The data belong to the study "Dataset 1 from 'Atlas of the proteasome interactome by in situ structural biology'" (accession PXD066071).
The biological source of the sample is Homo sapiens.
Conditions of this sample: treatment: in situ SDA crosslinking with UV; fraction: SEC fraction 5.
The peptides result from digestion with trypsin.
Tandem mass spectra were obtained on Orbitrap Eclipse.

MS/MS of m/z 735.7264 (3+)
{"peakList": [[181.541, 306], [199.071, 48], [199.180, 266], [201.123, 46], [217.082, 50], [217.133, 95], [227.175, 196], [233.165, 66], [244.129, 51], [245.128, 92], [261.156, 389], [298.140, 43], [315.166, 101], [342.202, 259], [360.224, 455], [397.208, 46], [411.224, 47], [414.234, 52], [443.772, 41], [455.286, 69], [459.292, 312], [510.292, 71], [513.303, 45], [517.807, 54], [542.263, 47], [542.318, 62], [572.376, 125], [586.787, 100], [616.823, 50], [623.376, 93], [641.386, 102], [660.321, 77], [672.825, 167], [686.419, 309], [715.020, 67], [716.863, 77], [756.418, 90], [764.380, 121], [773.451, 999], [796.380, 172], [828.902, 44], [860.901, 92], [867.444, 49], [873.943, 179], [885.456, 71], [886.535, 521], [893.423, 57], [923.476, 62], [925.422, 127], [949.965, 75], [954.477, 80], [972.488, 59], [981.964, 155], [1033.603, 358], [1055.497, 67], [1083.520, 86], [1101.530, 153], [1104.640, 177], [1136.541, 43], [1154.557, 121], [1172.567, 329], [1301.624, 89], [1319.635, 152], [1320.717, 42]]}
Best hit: LLDLSVDESEAFLSNLVVNK
P(correct): 99%
Monoisotopic mass: 2204.1576 Da
Precursor mass error: -0.1 ppm
From protein: 26S proteasome non-ATPase regulatory subunit 12 (PSMD12, O00232)
Position in protein: 381-400
Taxon: Homo sapiens
Neutral mass: 2204.157 Da
Specificity: one end was not made by the enzyme
Residues whose order the peaks leave open: N19-K20
Ions assigned: int. ES-H2O at 199.071, a2 at 199.180, int. LS at 201.123, int. ES at 217.082, b2 at 227.175, y2-NH3 at 244.129, y2 at 261.156, int. LSN at 315.166, b3 at 342.202, y3 at 360.224, int. SNLV at 414.234, y8++ at 443.772, b4 at 455.286, y4 at 459.292, b5 at 542.318, y5 at 572.376, b6-H2O at 623.376, b6 at 641.386, y6 at 686.419, y13-NH3++ at 716.863, b7 at 756.418, y7 at 773.451, b8-H2O at 867.444, b8 at 885.456, y8 at 886.535, y17-H2O++ at 923.476, b9-H2O at 954.477, b9 at 972.488, y9 at 1033.603, b10-H2O at 1083.520, b10 at 1101.530, y10 at 1104.640, b11-H2O at 1154.557, b11 at 1172.567, b12-H2O at 1301.624, b12 at 1319.635, y12 at 1320.717